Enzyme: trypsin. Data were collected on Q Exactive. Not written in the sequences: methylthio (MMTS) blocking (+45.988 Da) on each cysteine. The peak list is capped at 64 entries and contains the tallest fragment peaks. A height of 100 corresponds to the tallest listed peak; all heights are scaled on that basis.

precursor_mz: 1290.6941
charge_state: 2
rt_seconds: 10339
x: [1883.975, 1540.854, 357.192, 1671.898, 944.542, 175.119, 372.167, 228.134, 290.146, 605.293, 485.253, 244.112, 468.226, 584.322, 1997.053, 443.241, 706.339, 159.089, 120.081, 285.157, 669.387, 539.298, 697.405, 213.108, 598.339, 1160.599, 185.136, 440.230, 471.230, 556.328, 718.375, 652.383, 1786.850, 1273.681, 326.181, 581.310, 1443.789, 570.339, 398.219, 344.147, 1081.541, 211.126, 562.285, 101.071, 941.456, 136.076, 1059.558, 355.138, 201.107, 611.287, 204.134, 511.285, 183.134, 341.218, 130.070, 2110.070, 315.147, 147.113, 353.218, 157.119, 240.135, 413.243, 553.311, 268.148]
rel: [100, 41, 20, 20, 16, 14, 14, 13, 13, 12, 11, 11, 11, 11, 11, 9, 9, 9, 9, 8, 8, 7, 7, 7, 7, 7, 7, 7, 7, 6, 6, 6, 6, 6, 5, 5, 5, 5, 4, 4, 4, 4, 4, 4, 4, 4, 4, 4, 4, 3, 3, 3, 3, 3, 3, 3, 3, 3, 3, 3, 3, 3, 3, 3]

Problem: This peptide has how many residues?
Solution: Length: 23 residues.

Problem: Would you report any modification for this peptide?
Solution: The answer is no.

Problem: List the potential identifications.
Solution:
1. VQGWLLPDMPGLITDILISLDDR: 99%

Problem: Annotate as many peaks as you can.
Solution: y17 at 1883.975, y14 at 1540.854, internal GWL at 357.192, y15 at 1671.898, y8 at 944.542, y1 at 175.119, internal QGW at 372.167, b2 at 228.134, y2 at 290.146, y5 at 605.293, internal QGWL at 485.253, b5 at 584.322, y18 at 1997.053, a4 at 443.241, immonium W at 159.089, b3 at 285.157, b6 at 697.405, y10 at 1160.599, b4 at 471.230, y6 at 718.375, y11 at 1273.681, y13 at 1443.789, internal LDD at 344.147, immonium Q at 101.071, y9 at 1059.558, internal PDMPGL at 611.287

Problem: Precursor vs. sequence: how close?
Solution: Using the theoretical m/z of 1290.6907, one obtains an error of +2.6 ppm.